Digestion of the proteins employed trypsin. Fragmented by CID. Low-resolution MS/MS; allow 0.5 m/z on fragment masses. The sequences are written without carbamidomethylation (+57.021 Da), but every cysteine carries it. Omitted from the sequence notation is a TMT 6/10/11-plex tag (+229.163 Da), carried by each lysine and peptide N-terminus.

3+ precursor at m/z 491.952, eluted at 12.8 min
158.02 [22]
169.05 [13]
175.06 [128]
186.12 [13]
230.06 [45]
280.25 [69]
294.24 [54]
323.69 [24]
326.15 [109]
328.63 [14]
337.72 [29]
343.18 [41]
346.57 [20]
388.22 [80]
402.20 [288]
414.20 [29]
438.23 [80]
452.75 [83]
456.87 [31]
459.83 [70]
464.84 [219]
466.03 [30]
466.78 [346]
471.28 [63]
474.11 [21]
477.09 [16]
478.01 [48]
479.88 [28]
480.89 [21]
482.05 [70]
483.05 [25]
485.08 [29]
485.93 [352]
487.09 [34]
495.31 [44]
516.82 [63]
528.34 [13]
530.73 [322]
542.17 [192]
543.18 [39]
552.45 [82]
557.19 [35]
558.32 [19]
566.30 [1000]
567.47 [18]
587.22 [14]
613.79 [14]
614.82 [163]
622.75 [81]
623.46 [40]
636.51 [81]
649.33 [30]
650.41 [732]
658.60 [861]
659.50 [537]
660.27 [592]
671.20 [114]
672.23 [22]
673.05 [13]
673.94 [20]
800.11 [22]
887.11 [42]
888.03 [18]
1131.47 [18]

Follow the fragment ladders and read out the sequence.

The 3+ precursor ion, m/z 491.952, has neutral mass 1472.834 Da.

y series, C-terminal end first, starting from the mass of water plus a proton (19.018):
y1 175.06: +156.04 = R
y3 343.18: +168.12 = a mass that would fit A + P
y4 414.20: +71.02 = A
y5 485.08: +70.88 = A
y6 542.17: +57.09 = G
y7 671.20: +129.03 = E
y8 800.11: +128.91 = E
Step from the final y ion to the whole peptide (MH+): 673.73 = a mass that would fit K(+229.16) + S, after taking off the terminal +229.16

Putting the steps together: <gap 673.73>EEGAA<gap 168.12>R. This is not a full sequence.

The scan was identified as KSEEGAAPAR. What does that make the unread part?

(+229.16)-K(+229.16)S weighs 673.453, for the gap of 673.73.
PA weighs 168.090, for the gap of 168.12.
The whole peptide comes to 1472.835 Da, against 1472.834 measured.

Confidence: high, 99%
What each peak is: 158.02 -> y1-NH3 | 175.06 -> y1 | 294.24 -> b1++ | 326.15 -> y3-NH3 | 337.72 -> b2++ | 343.18 -> y3 | 402.20 -> b3++ | 414.20 -> y4 | 466.78 -> b4++ | 485.08 -> y5 | 485.93 -> parent-H2O+++ | 495.31 -> b5++ | 530.73 -> b6++ | 542.17 -> y6 | 543.18 -> y6 13C | 566.30 -> b7++ | 614.82 -> b8++ | 650.41 -> b9++ | 671.20 -> y7 | 672.23 -> y7 13C | 800.11 -> y8 | 1131.47 -> b7